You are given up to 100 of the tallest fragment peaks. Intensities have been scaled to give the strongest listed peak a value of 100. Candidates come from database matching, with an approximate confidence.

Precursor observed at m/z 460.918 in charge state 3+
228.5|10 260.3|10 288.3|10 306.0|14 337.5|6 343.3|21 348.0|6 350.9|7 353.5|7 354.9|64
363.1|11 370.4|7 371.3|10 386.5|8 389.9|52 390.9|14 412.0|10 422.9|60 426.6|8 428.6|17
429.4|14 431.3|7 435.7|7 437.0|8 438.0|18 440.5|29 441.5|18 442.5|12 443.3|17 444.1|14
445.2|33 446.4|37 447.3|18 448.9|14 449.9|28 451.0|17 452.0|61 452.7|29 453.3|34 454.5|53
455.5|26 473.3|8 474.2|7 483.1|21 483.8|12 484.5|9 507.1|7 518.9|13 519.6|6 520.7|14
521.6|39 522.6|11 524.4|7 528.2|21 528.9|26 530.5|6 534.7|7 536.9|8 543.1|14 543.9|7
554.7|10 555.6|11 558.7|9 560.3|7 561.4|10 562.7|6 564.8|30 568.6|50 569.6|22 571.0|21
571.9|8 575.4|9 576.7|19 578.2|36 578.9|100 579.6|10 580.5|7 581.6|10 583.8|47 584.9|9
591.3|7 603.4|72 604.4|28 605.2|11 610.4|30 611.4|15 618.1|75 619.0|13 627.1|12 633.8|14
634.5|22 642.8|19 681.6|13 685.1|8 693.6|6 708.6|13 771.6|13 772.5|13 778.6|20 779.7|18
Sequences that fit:
1. DRAPYPAHQVVK (confidence 99%)
Cleavages seen: 10 of 11 | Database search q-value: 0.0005
Labelled peaks: 473.3 y_4, 610.4 y_5, 681.6 y_6, 778.6 y_7, 389.9 y_7²⁺, 555.6 y_10²⁺, 633.8 y_11²⁺, 422.9 y_11³⁺, 343.3 b_3, 603.4 b_5, 350.9 b_6²⁺, 771.6 b_7, 386.5 b_7²⁺, 518.9 b_9²⁺, 568.6 b_10²⁺, 618.1 b_11²⁺, 604.4 b_5 M+1, 611.4 y_5 M+1

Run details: Sampled organism(s): Selaginella moellendorffii. Sample conditions: run type: fraction series; material: green tissue; extract: native protein extract, size exclusion chromatography; fraction: SEC fraction 23. Protein digestion was performed with trypsin. The mass spectrometer used for acquisition was Orbitrap Fusion Lumos. Fragment masses are of low resolution, good to about 0.5 m/z.